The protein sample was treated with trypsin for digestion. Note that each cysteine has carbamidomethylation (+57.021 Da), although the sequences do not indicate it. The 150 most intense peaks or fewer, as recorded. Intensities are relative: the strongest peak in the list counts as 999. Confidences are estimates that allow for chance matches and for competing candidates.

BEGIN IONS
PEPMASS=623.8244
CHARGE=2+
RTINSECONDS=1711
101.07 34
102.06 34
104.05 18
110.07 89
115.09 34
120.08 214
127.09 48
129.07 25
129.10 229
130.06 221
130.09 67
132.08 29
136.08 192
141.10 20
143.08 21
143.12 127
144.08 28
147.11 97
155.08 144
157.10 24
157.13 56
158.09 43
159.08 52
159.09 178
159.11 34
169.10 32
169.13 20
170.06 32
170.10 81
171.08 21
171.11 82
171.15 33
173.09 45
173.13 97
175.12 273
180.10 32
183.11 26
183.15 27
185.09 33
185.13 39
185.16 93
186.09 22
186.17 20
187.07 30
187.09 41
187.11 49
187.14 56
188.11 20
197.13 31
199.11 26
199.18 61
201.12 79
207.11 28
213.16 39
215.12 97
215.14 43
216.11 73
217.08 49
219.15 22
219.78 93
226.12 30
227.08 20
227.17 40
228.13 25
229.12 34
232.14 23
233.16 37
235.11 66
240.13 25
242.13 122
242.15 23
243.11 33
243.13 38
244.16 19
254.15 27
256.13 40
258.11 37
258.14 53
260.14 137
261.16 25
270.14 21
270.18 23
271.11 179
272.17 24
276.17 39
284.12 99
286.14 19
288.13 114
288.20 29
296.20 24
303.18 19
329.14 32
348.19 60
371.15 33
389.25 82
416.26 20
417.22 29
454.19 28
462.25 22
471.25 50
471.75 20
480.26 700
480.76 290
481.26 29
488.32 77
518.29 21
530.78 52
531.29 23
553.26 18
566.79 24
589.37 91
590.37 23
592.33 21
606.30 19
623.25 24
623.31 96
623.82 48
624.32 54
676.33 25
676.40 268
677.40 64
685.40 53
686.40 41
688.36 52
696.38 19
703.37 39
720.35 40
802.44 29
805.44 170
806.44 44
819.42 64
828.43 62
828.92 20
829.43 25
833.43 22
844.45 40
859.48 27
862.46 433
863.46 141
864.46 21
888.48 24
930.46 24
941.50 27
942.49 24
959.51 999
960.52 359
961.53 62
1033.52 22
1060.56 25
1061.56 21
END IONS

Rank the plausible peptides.
WTPGESTVLTR
ID confidence: secure

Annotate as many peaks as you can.
102.06 imm E | 127.09 PG-CO internal | 155.08 PG internal | 158.09 y1-NH3+ | 159.08 GE-CO internal | 159.09 imm W | 171.11 TP-CO internal | 173.13 TV-CO internal | 175.12 y1+ | 183.11 TV-H2O internal | 185.16 VL-CO internal | 186.17 VL-CO internal isotope | 187.07 GE internal | 187.14 LT-CO internal | 197.13 LT-H2O internal | 199.11 TP internal | 201.12 TV internal | 213.16 VL internal | 215.14 LT internal | 217.08 ES internal | 256.13 TPG internal | 260.14 a2+ | 276.17 y2+ | 284.12 PGE internal | 288.13 b2+ | 371.15 PGES internal | 389.25 y3+ | 471.25 y9-H2O++ | 471.75 y9-H2O++ isotope | 480.26 y9++ | 480.76 y9++ isotope | 481.26 y9++ 2nd isotope | 488.32 y4+ | 530.78 y10++ | 531.29 y10++ isotope | 589.37 y5+ | 590.37 y5+ isotope | 623.82 precursor++ | 624.32 precursor++ isotope | 676.40 y6+ | 677.40 y6+ isotope | 805.44 y7+ | 806.44 y7+ isotope | 844.45 y8-H2O+ | 862.46 y8+ | 863.46 y8+ isotope | 864.46 y8+ 2nd isotope | 941.50 y9-H2O+ | 942.49 y9-H2O+ isotope | 959.51 y9+ | 960.52 y9+ isotope | 961.53 y9+ 2nd isotope | 1060.56 y10+ | 1061.56 y10+ isotope

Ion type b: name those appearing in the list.
b2.

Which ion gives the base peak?
Peak at m/z 959.51, assigned y9+: the last 9 residues (PGESTVLTR), charge 1+.

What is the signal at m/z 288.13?
What appears at m/z 288.13 is b2+, namely the first 2 residues (WT), charge 1+.

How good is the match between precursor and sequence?
From the calculated m/z, 623.8250, an error of -0.9 ppm follows.